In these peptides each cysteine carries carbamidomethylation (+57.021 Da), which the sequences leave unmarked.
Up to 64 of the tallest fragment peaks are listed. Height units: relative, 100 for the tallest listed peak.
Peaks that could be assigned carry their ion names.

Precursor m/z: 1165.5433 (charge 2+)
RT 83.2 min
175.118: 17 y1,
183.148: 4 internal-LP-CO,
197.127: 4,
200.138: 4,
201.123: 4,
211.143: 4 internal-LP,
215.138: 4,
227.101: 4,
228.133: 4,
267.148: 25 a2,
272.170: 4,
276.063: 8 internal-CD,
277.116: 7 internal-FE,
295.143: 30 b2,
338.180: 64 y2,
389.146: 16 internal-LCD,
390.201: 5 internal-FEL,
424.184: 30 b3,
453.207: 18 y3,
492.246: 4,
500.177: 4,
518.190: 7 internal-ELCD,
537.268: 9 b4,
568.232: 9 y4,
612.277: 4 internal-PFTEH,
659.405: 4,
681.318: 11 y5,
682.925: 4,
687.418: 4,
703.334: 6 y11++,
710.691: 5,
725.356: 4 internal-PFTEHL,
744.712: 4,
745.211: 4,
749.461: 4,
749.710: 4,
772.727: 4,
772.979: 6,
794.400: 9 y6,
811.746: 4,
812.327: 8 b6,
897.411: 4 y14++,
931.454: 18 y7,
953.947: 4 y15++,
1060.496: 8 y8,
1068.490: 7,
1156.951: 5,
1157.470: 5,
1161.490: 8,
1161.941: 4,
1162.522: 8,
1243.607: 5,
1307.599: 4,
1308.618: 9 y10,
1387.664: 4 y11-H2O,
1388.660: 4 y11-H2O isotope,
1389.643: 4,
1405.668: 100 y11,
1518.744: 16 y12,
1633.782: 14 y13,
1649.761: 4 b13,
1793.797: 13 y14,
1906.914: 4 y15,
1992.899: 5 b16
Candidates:
#1 FFELCDLPFTEHLIDDYR, probability 99%
Modifications: only the fixed ones
Intensity explained: 79%
Cleavages seen: 15 of 17
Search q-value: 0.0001
Neutral mass: 2329.072 Da

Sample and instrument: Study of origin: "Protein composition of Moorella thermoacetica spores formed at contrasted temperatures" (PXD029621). In terms of species, the sample is from Moorella thermoacetica ATCC 39073. Sample details: strain: ATCC 39073; material: spores; treatment: sporulation at 55 °C; medium: meat liver agar; extract: total spore protein extract. The sample was digested using trypsin. Instrument used: Exactive Plus. Fragmentation used: HCD.